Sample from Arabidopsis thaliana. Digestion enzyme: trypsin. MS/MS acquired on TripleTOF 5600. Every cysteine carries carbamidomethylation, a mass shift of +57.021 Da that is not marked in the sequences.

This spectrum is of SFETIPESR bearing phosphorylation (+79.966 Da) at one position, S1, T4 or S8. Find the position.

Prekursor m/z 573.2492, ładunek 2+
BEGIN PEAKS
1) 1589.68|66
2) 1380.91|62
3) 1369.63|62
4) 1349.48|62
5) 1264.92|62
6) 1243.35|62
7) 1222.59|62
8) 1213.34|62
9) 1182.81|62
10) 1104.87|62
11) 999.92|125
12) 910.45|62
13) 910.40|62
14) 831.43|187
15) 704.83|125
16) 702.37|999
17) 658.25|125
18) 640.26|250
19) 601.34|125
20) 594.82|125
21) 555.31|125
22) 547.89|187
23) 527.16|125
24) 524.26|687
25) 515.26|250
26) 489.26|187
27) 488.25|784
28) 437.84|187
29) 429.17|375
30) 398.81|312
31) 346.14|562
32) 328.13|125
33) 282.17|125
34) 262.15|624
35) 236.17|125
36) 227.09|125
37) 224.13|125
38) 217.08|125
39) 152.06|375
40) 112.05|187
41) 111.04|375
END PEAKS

The modified site is S1, giving S(ph)FETIPESR. The assignment to S1 agrees with y6 at 702.37 and y7 at 831.43, while the assignment to T4 does not. Localization to S1 is in line with y2 at 262.15, y4 at 488.25 and y6 at 702.37; localization to S8 is not.

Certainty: almost certain, 99%
Identified fragments: 702.37 [y6]; 488.25 [y4]; 524.26 [p-98^2]; 262.15 [y2]; 346.14 [b3-98]; 831.43 [y7]; 527.16 [b4-18]; 217.08 [int. ES]; 601.34 [y5]; 658.25 [b5]